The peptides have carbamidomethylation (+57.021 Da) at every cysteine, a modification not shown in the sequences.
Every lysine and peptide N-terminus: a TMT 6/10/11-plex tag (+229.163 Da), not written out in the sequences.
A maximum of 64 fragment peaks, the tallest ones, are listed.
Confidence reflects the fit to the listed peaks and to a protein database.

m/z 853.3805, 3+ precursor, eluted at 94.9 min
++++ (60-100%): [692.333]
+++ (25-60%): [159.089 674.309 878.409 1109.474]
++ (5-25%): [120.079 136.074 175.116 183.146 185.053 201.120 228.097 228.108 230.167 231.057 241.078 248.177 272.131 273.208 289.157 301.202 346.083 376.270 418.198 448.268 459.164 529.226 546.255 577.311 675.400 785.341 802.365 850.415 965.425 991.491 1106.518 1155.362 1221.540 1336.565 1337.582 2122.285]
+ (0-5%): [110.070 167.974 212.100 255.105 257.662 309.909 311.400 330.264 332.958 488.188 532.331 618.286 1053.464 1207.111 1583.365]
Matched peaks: 120.079 -> imm(F), 136.074 -> imm(Y), 159.089 -> imm(W), 175.116 -> y1, 230.167 -> intact tag, 231.057 -> int. N[Deamidated]D, 272.131 -> y2-NH3, 273.208 -> a1, 289.157 -> y2, 301.202 -> b1, 346.083 -> int. N[Deamidated]DD, 418.198 -> y3, 448.268 -> b2, 459.164 -> int. LN[Deamidated]DD, 529.226 -> y4-NH3, 546.255 -> y4, 577.311 -> b3, 674.309 -> y6, 692.333 -> b4, 785.341 -> y7-NH3, 802.365 -> y7, 850.415 -> a5, 878.409 -> b5, 965.425 -> y8, 991.491 -> b6, 1106.518 -> b7, 1109.474 -> y10, 1221.540 -> b8, 1336.565 -> b9, 1337.582 -> y12
Likeliest peptide: AFEDWLN[Deamidated]DDLGSYQGAQENR
Estimated probability: 99%
Other possibilities: none close
Chemical formula: C108[13C]4H161N28[15N]O40
Explained intensity: 77%
Backbone bonds with an ion: 17 of 19
Protein: ADP-ribosylation factor GTPase-activating protein 1 (Arfgap1, Q9EPJ9)
Position in protein: 163-182
Neutral mass: 2557.120 Da
Order not shown by the fragments: G11-S12, G15-A16

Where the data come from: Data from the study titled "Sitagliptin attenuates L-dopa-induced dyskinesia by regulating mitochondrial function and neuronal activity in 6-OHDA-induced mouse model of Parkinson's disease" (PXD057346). Sample species: Mus musculus. The sample: run type: fraction series; material: striatum; mixed conditions: vehicle + L-dopa and sitagliptin + L-dopa; fraction: fraction 03. Proteins were proteolysed with trypsin. Acquired on Orbitrap Exploris 240 with HCD.